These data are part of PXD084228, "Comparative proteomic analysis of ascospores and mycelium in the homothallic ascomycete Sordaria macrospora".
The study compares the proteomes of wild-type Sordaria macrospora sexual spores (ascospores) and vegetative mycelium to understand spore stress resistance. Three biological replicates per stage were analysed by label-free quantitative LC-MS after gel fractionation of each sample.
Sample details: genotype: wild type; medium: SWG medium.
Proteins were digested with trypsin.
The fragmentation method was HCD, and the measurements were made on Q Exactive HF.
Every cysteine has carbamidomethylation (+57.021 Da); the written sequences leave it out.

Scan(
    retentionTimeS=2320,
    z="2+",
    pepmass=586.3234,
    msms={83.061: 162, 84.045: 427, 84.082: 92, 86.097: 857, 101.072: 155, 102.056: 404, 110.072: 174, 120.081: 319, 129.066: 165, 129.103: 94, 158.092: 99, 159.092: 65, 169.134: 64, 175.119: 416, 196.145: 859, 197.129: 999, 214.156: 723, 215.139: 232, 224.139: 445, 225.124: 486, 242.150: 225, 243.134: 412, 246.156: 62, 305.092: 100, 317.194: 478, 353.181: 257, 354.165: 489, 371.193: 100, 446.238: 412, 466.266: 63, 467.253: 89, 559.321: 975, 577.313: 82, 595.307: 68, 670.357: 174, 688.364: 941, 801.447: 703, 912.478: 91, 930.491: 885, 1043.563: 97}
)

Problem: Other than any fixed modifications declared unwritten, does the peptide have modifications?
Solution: No, nothing to report.

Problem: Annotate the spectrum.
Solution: 175.119 -> y1, 246.156 -> y2, 317.194 -> y3, 446.238 -> y4, 559.321 -> y5, 688.364 -> y6, 801.447 -> y7, 930.491 -> y8, 242.150 -> b2, 371.193 -> b3, 158.092 -> y1-NH3, 670.357 -> y6-H2O, 912.478 -> y8-H2O, 224.139 -> b2-H2O, 225.124 -> b2-NH3, 353.181 -> b3-H2O, 354.165 -> b3-NH3, 466.266 -> b4-H2O, 467.253 -> b4-NH3, 595.307 -> b5-H2O, 101.072 -> a1, 214.156 -> a2, 577.313 -> parent-H2O 2+, 215.139 -> LE-CO internal, 243.134 -> LE internal, 84.045 -> Imm-E-H2O, 86.097 -> Imm-L/I, 102.056 -> Imm-E

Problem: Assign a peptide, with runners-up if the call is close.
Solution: QLELELEAAR
Certainty: 99%

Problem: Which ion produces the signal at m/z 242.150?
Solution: What appears at m/z 242.150 is b2, namely the first 2 residues (QL), charge 1+.

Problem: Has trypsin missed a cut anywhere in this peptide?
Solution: Missed sites: 0.